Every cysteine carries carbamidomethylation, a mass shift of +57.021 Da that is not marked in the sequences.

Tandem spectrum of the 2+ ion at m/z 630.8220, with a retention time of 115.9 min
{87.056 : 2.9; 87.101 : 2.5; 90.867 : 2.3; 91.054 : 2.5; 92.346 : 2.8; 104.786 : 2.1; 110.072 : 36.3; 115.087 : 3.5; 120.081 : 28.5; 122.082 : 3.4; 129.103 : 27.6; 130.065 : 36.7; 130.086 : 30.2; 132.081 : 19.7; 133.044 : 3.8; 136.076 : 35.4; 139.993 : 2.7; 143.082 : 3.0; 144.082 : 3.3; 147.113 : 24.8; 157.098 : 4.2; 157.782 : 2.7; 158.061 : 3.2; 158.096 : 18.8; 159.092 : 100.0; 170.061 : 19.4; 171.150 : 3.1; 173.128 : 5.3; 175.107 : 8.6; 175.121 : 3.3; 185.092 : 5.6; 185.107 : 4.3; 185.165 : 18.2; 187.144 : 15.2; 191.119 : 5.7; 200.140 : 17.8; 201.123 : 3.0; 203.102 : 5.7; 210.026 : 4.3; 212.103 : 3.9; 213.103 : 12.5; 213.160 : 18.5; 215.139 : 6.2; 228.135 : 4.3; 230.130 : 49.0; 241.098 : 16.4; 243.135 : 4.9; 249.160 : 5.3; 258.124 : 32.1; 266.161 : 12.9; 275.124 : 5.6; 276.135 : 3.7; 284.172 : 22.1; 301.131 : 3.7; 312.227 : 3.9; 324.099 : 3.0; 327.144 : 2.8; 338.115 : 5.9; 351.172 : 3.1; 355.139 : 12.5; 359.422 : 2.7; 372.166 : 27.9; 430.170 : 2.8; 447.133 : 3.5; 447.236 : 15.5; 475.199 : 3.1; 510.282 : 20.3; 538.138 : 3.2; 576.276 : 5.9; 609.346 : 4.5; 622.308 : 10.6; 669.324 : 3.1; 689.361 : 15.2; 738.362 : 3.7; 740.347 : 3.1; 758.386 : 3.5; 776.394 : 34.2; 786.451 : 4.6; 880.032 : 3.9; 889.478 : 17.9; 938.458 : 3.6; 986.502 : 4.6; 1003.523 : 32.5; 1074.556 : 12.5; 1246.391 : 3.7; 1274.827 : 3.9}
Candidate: WANLSLEYHK - secure
PTMs: none; Molecular formula: C59H85N15O16; Calculated mass: 1259.6299 Da; Precursor error: -0.3 ppm; Share of listed intensity explained: 61%; Observed mass: 1259.629 Da
Fragment matches:
y1+	147.11
y2+	284.17
y3+	447.24
y4+	576.28
y5+	689.36
y6+	776.39
y7+	889.48
y8+	1003.52
y9+	1074.56
b2+	258.12
b3+	372.17
y1-H2O+	129.10
y1-NH3+	130.09
y2-H2O+	266.16
y6-H2O+	758.39
y8-NH3+	986.50
b3-NH3+	355.14
a2+	230.13
parent-NH3++	622.31
internal-LS-CO	173.13
internal-NL-CO	200.14
internal-LS	201.12
internal-LE-CO	215.14
internal-NL	228.14
internal-LE	243.14
internal-YH	301.13
internal-EYH	430.17
immonium N	87.06
immonium H	110.07
immonium Y	136.08
immonium W	159.09

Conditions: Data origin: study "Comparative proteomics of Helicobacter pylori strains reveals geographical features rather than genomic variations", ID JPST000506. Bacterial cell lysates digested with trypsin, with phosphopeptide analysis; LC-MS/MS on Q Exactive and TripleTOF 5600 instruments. Recorded for this sample: organism: Helicobacter pylori. Digestion of the proteins employed trypsin.